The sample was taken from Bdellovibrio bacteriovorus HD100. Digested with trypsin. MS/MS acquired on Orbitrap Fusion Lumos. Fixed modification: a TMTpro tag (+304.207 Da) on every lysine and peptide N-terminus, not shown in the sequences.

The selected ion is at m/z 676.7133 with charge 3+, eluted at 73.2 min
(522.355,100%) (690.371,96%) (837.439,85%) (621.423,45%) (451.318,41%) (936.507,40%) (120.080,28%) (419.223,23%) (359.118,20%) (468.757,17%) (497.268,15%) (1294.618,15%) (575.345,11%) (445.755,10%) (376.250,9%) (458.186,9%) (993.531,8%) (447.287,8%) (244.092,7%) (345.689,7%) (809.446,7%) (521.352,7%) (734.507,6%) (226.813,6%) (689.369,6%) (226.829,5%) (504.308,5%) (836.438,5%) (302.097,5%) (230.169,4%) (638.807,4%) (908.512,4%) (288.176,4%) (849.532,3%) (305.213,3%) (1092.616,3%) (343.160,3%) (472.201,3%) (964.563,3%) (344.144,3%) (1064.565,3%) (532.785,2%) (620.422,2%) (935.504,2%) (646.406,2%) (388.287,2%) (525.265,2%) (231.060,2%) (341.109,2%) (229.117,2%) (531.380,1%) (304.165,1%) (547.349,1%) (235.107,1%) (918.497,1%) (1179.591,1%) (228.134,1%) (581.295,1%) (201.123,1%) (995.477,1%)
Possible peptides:
1. AAGADFVGADDLVAK 99%
Mods: only the fixed ones
Chemical formula: C78[13C]14H148N18[15N]4O28
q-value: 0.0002
From protein: Large ribosomal subunit protein uL1 (rplA, Q6MJ04)
Protein positions: 87-101
Measured neutral mass: 2027.118 Da
Residues whose order the peaks leave open: none
Annotation:
| m/z | ion |
|---|---|
| 120.08 | imm. F |
| 201.12 | DL-CO internal |
| 228.13 | VGA internal |
| 229.12 | DL internal |
| 231.06 | DD internal |
| 244.09 | GAD internal |
| 302.10 | ADD internal |
| 304.17 | FVG internal |
| 305.21 | cleaved tag |
| 343.16 | VGAD internal |
| 344.14 | DDL internal |
| 359.12 | GADD internal |
| 376.25 | b1+ |
| 447.29 | b2+ |
| 451.32 | y1+ |
| 504.31 | b3+ |
| 522.36 | y2+ |
| 547.35 | a4+ |
| 575.35 | b4+ |
| 621.42 | y3+ |
| 690.37 | b5+ |
| 734.51 | y4+ |
| 809.45 | a6+ |
| 837.44 | b6+ |
| 849.53 | y5+ |
| 908.51 | a7+ |
| 918.50 | b7-H2O+ |
| 936.51 | b7+ |
| 964.56 | y6+ |
| 993.53 | b8+ |
| 1064.57 | b9+ |
| 1092.62 | y8+ |
| 1179.59 | b10+ |
| 1294.62 | b11+ |